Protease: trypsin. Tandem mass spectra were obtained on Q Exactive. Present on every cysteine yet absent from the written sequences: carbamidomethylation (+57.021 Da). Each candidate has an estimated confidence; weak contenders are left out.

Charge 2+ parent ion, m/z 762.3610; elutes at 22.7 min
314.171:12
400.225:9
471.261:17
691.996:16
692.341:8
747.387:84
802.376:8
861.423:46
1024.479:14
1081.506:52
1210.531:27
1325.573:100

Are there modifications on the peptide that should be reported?
Negative.

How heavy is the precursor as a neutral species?
That works out to 1522.707 Da: (m/z − 1.00728) × 2.

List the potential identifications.
VVDEGYNPSYGARP (almost certain, 99%)

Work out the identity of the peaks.
400.23: y4, 747.39: y7, 861.42: y8, 1024.48: y9, 1081.51: y10, 1210.53: y11, 1325.57: y12, 314.17: b3

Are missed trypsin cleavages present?
The peptide contains none.

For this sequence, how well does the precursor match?
Theory gives m/z 762.3599; the error is then +1.5 ppm.

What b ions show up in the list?
b3.

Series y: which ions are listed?
y4, y7, y8, y9, y10, y11 and y12.